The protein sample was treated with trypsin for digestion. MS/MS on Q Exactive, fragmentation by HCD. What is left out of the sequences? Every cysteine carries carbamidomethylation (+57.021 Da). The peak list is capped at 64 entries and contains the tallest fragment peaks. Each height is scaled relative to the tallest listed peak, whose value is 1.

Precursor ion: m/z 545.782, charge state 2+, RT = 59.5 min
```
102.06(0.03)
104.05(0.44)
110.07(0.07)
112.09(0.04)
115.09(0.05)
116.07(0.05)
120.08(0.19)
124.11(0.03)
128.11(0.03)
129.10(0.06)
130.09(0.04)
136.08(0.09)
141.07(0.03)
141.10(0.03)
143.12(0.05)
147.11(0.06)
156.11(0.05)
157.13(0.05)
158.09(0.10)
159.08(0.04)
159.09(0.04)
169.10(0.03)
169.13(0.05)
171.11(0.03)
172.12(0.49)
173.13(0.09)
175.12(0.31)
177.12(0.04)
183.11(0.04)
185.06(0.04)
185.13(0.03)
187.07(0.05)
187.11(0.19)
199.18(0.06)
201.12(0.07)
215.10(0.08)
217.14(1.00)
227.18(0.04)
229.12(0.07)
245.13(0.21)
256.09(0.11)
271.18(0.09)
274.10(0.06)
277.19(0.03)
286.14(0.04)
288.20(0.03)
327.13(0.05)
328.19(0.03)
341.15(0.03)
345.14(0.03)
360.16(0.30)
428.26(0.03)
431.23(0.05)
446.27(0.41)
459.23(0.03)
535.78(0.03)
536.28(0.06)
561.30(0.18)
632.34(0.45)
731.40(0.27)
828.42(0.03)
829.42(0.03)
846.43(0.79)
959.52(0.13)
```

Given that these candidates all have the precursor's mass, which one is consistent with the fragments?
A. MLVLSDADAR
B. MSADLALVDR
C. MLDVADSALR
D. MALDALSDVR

C, which is MLDVADSALR. Matched b and y ions stand at 4 for A, 2 for B, 11 for C and 2 for D.

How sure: 99%
Fragment ions: 104.05 Imm-M | 112.09 Imm-R-NH3 | 141.07 int(SA-H2O) | 143.12 int(VA-CO) | 157.13 int(AL-CO) | 158.09 y_1-NH3+ | 159.08 int(SA) | 171.11 int(VA) | 175.12 y_1+ | 185.13 int(AL) | 187.07 int(AD) | 187.11 int(DV-CO) | 201.12 int(LD-CO) | 215.10 int(DV) | 217.14 a_2+ | 229.12 int(LD) | 245.13 b_2+ | 256.09 int(ADS-H2O) | 271.18 y_2-NH3+ | 274.10 int(ADS) | 286.14 int(DVA) | 288.20 y_2+ | 328.19 int(LDV) | 345.14 int(ADSA) | 360.16 b_3+ | 428.26 y_4-H2O+ | 431.23 a_4+ | 446.27 y_4+ | 459.23 b_4+ | 561.30 y_5+ | 632.34 y_6+ | 731.40 y_7+ | 828.42 y_8-H2O+ | 829.42 y_8-H2O+ M+1 | 846.43 y_8+ | 959.52 y_9+